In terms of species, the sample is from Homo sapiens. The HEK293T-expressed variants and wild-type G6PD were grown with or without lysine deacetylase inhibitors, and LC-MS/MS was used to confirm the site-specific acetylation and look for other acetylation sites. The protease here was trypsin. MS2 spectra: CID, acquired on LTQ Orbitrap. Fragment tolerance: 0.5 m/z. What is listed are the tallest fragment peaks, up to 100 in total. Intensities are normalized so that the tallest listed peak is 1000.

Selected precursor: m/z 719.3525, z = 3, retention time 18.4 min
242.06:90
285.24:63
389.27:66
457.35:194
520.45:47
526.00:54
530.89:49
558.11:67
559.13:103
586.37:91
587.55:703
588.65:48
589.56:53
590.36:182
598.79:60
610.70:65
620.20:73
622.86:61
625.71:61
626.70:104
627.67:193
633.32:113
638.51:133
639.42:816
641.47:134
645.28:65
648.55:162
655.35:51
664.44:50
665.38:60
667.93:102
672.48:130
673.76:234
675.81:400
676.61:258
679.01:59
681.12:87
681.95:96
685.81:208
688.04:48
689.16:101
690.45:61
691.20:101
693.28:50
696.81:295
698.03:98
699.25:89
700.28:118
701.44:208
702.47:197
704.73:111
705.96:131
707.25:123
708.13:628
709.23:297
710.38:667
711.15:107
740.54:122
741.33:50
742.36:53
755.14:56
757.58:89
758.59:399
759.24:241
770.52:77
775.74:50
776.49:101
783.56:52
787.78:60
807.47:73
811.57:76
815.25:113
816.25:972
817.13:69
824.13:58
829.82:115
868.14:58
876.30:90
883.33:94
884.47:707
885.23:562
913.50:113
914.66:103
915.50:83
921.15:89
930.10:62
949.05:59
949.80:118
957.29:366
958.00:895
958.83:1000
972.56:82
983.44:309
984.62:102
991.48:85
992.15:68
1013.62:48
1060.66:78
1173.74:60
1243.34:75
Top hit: LQFHDVAGDIFHQQC[+57.0215]K[+57.0215]R 0.85
Formula: C94H142N30O27S | Theoretical neutral mass: 2155.0381 Da | Intensity explained: 39% | Precursor neutral mass: 2155.036 Da | Order taken from the database: L1-Q2, G8-D9, C15-K16
Fragment assignments: 242.06 b2+, 389.27 b3+, 457.35 y6++, 520.45 y3+, 530.89 y7++, 587.55 y8++, 639.42 y15+++, 641.47 b5+, 648.55 y4+, 673.76 y10++, 681.95 b12-H2O++ or y16+++, 691.20 b12++, 740.54 b6+, 755.14 b13++, 758.59 y12++, 776.49 y5+, 811.57 b7+, 816.25 y13++, 884.47 y14++, 913.50 y6+, 958.00 y15++, 983.44 b9+, 984.62 b9+ 13C, 991.48 b16++, 1060.66 y7+, 1173.74 y8+